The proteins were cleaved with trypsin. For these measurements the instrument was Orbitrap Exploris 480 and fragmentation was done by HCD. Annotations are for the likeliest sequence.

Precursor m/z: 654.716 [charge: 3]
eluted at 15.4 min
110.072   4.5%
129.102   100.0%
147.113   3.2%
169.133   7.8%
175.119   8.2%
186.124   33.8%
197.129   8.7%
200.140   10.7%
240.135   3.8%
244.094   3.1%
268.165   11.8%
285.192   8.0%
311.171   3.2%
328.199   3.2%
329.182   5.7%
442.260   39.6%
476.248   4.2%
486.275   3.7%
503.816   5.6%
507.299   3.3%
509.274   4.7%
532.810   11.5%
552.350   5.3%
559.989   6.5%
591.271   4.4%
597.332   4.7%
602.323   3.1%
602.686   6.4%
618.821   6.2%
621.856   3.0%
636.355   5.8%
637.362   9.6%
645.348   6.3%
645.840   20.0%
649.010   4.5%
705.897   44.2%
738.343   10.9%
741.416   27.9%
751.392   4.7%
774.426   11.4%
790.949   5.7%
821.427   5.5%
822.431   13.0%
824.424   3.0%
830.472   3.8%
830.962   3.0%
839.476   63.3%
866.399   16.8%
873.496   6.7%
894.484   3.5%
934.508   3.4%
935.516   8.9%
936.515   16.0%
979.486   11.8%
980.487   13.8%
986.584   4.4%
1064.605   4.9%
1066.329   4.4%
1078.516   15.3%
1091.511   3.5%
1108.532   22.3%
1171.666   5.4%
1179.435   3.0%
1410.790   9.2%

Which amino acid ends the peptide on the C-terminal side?
Residue: lysine (K).

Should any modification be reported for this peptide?
No reportable modification.

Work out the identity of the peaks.
y1 +K (147.113), y5 (509.274), y6 +K (637.362), y7 +H (774.426), y8 +V (873.496), y9 +L (986.584), y11 +GQ (1171.666), y12++ +A (621.856), y14 +PA (1410.790), y14++ (705.897), y15++ +A (741.416), y16++ +V (790.949), y17++ +P (839.476), y17+++ (559.989), y18+++ +K (602.686), b3 +VGK (285.192), b6 +PVA (552.350), y2-H2O (200.140), y17-NH3++ (830.962), b3-NH3 (268.165), a2 (129.102), int(PV-CO) (169.133), int(GK) (186.124), int(PV) (197.129), int(APA) (240.135), int(APAA) (311.171), imm H (110.072)

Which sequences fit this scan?
VGKPVAPAAGQLVHKGSFAK
Estimated probability: 0.99